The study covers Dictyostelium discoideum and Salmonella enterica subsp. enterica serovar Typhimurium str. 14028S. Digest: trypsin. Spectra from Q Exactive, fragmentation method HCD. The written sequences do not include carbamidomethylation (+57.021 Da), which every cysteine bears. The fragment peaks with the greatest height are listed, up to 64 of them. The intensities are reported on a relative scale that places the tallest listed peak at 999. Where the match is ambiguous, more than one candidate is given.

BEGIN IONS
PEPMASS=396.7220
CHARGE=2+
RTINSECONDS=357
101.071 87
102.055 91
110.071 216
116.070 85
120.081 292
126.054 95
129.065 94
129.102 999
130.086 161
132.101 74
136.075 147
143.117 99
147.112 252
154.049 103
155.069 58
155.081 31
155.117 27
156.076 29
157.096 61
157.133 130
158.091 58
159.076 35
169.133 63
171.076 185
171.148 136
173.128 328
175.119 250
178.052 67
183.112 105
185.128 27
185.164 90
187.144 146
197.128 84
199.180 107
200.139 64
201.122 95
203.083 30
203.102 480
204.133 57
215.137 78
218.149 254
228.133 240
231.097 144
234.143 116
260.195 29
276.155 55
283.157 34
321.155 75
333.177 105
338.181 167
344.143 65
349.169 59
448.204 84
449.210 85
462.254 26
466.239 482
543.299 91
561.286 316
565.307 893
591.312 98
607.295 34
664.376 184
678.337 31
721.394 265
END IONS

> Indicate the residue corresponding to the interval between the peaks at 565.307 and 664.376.
The gap amounts to 99.069; the matching residue is valine (V) at residue mass 99.068.

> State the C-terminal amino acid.
R, that is, arginine.

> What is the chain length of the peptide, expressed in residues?
7 residues in total.

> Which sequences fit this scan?
AGVVQYR
Confidence: very high, 99%
Alternatives: none found

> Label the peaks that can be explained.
[(101.071, "a2"), (129.065, "b2"), (136.075, "Y immonium"), (158.091, "y1-NH3"), (175.119, "y1"), (200.139, "a3"), (228.133, "b3"), (283.157, "y4 2+"), (321.155, "y2-NH3"), (338.181, "y2"), (449.210, "y3-NH3"), (466.239, "y3"), (565.307, "y4"), (664.376, "y5"), (721.394, "y6")]